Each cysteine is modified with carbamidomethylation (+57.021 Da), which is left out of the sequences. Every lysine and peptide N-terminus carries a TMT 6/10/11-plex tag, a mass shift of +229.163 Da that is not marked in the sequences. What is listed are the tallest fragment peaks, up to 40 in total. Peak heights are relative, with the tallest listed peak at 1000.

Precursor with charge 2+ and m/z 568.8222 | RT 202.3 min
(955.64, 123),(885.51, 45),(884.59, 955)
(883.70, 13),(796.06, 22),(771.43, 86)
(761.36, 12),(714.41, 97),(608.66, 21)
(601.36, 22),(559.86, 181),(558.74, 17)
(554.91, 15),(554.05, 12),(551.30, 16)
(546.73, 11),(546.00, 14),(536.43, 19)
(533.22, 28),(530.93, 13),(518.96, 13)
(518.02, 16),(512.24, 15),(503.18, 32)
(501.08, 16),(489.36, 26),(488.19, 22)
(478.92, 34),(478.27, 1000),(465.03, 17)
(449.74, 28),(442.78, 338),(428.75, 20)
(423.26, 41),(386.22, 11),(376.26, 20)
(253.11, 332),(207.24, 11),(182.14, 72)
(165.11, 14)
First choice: EELIGIAY (99%)
Cleavage: one end was not made by the enzyme
Order not shown by the fragments: E1-E2
Annotated peaks: b6 884.59, y2 253.11, precursor-H2O++ 559.86, b7 955.64, b4 714.41, b5 771.43, y1 182.14, b6 M+1 885.51, y4 423.26, b3 601.36, b2 488.19

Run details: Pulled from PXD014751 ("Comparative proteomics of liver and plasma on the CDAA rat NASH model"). In terms of species, the sample is from Rattus norvegicus. Proteins were cut into peptides with trypsin. Spectra were recorded on Orbitrap Fusion Lumos using CID fragmentation. Fragments were measured at unit resolution, so match them within 0.5 m/z.